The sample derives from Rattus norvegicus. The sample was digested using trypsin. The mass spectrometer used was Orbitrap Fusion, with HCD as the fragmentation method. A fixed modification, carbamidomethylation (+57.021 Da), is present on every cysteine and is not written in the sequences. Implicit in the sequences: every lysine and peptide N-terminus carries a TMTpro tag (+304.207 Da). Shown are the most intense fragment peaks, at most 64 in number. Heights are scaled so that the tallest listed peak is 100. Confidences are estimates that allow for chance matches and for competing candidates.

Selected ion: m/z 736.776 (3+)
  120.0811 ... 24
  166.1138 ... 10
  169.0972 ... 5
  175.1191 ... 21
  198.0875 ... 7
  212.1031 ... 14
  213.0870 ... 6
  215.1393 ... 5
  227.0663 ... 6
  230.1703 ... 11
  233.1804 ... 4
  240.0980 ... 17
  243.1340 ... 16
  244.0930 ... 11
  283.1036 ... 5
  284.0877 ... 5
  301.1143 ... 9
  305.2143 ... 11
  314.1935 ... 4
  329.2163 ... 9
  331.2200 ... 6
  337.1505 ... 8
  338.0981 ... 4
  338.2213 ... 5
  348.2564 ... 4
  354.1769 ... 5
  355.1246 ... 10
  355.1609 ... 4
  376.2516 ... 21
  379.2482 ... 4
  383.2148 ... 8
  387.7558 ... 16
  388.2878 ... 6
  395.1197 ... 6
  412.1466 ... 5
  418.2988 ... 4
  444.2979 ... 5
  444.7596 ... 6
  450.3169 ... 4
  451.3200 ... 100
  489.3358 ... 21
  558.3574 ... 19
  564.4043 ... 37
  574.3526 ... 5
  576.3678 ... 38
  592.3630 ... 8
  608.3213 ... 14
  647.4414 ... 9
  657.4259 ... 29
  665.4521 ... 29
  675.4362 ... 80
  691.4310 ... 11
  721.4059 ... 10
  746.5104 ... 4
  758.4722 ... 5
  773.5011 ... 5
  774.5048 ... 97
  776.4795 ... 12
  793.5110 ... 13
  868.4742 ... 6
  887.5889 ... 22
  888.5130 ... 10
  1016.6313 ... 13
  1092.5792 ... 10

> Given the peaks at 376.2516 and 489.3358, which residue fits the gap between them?
Subtraction gives 113.0842, which matches the residue mass of leucine or isoleucine (L/I) (113.0841).

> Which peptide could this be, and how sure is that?
ALSVVLEQDGVQTLK (almost certain)

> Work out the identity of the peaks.
* 215.14 = int. TL
* 243.13 = int. LE
* 244.09 = int. QD
* 301.11 = int. QDG
* 305.21 = cleaved tag
* 348.26 = a1
* 376.25 = b1
* 451.32 = y1
* 489.34 = b2
* 558.36 = b3-H2O
* 564.40 = y2
* 576.37 = b3
* 647.44 = y3-H2O
* 657.43 = b4-H2O
* 665.45 = y3
* 675.44 = b4
* 746.51 = a5
* 774.50 = b5
* 776.48 = y4-NH3
* 793.51 = y4
* 887.59 = b6
* 1016.63 = b7

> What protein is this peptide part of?
HBS1-like protein (Hbs1l, Q6AXM7), residues 111 to 125 (not unique: other genes encoding it, 1).